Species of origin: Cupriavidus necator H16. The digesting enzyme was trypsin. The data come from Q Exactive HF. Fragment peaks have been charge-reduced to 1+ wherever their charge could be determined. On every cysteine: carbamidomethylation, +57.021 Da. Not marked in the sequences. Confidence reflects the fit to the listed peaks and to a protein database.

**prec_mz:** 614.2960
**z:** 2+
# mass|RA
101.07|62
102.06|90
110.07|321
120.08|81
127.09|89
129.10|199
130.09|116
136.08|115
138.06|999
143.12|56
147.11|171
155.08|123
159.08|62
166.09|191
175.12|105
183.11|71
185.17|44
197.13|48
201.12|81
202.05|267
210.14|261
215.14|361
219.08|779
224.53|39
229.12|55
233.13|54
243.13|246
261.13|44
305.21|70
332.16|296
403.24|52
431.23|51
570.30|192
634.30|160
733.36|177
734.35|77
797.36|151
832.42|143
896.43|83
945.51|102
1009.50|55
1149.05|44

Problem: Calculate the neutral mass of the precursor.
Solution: That works out to 1226.577 Da: (m/z − 1.00728) × 2.

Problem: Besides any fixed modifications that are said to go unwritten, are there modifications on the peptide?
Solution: Yes, the peptide has oxidation on M2 and oxidation on M7.

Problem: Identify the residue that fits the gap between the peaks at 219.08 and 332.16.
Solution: With a residue mass of 113.08, leucine or isoleucine (L/I) matches the gap of 113.08.

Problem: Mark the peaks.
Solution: 136.08 (imm Y); 155.08 (b2-CH4SO); 175.12 (y1); 219.08 (b2); 332.16 (b3); 403.24 (a4); 431.23 (b4); 570.30 (y6-CH4SO); 634.30 (y6); 733.36 (y7-CH4SO); 797.36 (y7); 896.43 (y8); 945.51 (y9-CH4SO)

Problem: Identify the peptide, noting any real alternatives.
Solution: AM(ox)LVYPM(ox)SAGR
Match confidence: almost certain

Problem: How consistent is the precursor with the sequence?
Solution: By calculation the m/z is 614.2967, which means an error of -1.1 ppm.

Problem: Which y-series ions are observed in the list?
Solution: y1, y6, y7 and y8.

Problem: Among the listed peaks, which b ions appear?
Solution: b2, b3 and b4.

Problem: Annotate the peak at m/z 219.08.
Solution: The peak at m/z 219.08 belongs to b2, i.e. the first 2 residues (AM), charge 1+.